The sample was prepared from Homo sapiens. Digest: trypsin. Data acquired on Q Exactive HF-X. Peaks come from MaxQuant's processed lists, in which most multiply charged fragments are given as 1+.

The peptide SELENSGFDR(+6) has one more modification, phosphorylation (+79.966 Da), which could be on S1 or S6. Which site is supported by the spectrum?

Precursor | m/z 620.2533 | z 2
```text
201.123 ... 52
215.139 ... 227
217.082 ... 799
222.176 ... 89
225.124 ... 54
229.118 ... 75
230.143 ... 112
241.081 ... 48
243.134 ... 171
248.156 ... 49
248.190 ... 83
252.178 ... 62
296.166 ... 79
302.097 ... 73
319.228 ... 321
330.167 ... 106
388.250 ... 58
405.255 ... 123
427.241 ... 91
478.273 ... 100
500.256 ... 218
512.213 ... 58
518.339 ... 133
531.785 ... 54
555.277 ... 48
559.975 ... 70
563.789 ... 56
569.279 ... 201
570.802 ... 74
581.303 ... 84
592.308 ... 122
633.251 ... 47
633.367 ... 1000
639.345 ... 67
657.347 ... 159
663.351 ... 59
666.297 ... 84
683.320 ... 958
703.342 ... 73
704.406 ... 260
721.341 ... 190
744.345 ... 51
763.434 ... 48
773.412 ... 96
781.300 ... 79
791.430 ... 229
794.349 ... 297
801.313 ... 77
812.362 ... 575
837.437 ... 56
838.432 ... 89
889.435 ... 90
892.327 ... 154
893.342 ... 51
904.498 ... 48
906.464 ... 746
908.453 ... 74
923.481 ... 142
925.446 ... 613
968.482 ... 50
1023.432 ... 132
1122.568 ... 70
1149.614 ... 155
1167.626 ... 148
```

Answer: S6 (SELENS(ph)GFDR(+6)). Localization to S6 is in line with b2 at 217.082, b3 at 330.167 and y8 at 1023.432; localization to S1 is not.

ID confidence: almost certain, 99%
Fragment annotation: 683.320 y6-98, 217.082 b2, 925.446 y8-98, 812.362 y7-98, 500.256 y4, 569.279 y5-98, 892.327 y7-18, 1023.432 y8, 330.167 b3, 781.300 y6, 296.166 y2, 512.213 y8^2+